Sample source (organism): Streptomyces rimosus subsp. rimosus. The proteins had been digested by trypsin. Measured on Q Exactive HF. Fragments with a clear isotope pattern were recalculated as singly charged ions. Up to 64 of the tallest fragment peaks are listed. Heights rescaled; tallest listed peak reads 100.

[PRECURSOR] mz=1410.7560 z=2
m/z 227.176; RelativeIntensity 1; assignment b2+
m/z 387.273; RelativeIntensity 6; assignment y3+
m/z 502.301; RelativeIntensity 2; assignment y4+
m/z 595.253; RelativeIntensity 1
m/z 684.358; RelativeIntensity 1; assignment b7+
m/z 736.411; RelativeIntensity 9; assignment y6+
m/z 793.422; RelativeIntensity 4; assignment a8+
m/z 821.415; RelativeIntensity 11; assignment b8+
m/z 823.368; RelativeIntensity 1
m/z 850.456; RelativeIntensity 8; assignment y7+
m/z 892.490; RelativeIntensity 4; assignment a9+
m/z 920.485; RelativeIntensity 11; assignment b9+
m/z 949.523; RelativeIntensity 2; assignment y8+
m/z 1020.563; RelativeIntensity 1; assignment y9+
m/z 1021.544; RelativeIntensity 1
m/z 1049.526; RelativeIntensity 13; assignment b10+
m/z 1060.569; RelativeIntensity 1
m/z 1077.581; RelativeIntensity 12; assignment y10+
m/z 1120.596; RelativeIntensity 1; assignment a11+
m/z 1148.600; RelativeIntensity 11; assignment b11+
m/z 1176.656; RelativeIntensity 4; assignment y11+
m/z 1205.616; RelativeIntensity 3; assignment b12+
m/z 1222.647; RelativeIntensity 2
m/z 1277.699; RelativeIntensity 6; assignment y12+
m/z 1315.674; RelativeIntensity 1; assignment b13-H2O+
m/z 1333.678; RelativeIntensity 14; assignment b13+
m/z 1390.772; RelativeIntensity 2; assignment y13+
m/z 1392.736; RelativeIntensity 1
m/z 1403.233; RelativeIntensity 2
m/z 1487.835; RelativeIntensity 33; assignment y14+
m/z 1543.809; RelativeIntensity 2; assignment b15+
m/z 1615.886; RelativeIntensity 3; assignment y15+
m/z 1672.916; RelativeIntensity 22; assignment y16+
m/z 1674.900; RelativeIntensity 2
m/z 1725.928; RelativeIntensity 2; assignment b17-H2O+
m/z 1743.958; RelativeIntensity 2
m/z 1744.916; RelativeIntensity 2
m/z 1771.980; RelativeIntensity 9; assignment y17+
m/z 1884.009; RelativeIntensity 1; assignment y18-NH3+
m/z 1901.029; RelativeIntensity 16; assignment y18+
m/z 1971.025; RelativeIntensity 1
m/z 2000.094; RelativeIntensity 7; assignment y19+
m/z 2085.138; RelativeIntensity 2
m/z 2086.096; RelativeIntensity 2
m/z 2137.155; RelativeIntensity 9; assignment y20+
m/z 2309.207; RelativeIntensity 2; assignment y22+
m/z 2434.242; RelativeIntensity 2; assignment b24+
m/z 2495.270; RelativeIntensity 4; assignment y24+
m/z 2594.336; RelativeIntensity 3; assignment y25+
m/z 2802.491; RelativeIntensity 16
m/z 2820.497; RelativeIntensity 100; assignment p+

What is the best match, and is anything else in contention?
LLVGEGDHVEVGQPLTVGAVNPHDVLR
Posterior probability: 99%

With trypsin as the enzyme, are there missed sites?
None.

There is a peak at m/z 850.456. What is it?
At m/z 850.456: y7+, corresponding to the last 7 residues (NPHDVLR), charge 1+.

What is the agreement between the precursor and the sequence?
The computed m/z is 1410.7538; the error is therefore +1.6 ppm.